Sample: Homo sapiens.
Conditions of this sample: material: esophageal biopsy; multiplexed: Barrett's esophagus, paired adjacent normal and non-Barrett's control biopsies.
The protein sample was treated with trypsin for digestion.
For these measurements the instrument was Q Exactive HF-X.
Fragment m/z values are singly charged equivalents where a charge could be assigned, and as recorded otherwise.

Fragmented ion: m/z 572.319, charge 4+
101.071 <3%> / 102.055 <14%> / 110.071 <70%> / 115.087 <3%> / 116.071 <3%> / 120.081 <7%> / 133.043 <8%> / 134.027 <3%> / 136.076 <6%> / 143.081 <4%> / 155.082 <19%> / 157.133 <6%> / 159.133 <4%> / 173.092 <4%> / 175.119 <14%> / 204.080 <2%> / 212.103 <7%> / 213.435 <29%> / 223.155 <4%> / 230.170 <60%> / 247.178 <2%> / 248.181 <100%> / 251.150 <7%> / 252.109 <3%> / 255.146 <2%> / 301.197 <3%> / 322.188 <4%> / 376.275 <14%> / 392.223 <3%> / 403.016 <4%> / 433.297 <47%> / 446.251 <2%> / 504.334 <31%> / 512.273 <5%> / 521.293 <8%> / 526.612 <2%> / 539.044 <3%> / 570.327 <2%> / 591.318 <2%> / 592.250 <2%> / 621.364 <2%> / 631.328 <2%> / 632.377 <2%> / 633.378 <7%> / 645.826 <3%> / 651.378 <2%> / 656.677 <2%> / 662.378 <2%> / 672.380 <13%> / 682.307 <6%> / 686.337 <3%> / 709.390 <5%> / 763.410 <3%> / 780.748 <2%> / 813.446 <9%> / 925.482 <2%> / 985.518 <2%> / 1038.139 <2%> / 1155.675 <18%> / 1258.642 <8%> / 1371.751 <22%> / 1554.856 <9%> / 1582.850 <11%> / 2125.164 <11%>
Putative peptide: HLLRPRPGLDSEPGGAEAGK(+229.16)
Posterior probability: 0.90
Other contenders: -
Molecular formula: C96[13C]4H165N30[15N]O30 | Theoretical neutral mass: 2285.2443 Da | Intensity explained: 48% | From protein: Neurobeachin-like protein 2 (NBEAL2, Q6ZNJ1) | Protein positions: 535-554 | Measured neutral mass: 2285.247 Da
Marked peaks: 102.055 = E immonium; 110.071 = H immonium; 212.103 = int. PGG; 223.155 = a2; 230.170 = intact tag; 251.150 = b2; 376.275 = y1; 433.297 = y2; 504.334 = y3; 633.378 = y4; 763.410 = b14^2; 1155.675 = b10; 1371.751 = b12; 1554.856 = a15; 1582.850 = b15